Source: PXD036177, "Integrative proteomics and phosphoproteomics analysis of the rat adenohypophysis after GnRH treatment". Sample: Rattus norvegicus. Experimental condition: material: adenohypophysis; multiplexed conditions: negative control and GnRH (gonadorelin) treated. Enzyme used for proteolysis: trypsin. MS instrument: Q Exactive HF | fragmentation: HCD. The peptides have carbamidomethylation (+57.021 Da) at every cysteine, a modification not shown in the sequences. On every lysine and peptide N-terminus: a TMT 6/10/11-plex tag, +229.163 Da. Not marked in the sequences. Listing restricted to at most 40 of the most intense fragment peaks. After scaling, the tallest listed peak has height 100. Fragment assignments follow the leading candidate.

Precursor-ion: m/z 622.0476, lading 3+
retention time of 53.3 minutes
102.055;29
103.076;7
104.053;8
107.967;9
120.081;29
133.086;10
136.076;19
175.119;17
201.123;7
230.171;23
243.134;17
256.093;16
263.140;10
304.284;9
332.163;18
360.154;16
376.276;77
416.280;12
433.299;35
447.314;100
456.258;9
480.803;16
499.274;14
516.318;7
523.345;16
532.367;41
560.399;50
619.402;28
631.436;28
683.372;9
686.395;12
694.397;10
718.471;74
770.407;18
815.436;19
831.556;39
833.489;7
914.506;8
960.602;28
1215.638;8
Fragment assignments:
- E immonium, 102.055
- Y immonium, 136.076
- tag ion, 230.171
- internal LE, 243.134
- internal YV, 263.140
- y1, 376.276
- y2, 447.314
- y3, 560.399
- b3, 619.402
- y4, 631.436
- b4, 718.471
- b5, 831.556
- y6, 833.489
- b6, 960.602
Peptide candidates:
1. LLYVLEADSAIAK, confident
Elemental formula: C81[13C]8H148N16[15N]2O24
Monoisotopic mass: 1863.1123 Da
Mass error: +4.6 ppm
Bonds covered: 9 of 12
Taxon: Rattus norvegicus
Measured neutral mass: 1863.121 Da
Order not fixed by the main ion series: L1-Y3, D8-S9